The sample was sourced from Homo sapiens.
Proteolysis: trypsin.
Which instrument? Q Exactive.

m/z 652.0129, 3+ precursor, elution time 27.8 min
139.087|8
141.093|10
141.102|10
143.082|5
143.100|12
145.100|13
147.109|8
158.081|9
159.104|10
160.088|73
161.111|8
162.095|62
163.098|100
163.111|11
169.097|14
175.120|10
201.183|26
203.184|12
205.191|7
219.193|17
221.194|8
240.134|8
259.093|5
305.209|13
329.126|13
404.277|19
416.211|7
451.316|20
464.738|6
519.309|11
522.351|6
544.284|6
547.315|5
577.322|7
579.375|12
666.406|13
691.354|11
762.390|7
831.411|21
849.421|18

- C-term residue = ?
  K (lysine).

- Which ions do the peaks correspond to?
  - 451.316: y1
- 522.351: y2
- 579.375: y3
- 666.406: y4
- 404.277: b1
- 519.309: b2
- 691.354: b4
- 762.390: b5
- 849.421: b6
- 831.411: b6-H2O
- 240.134: int(PAA)
- 305.209: intact tag

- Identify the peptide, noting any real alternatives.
  (+304.21)-VN(+0.98)GDASPAAAESGAK(+304.21) [near certain]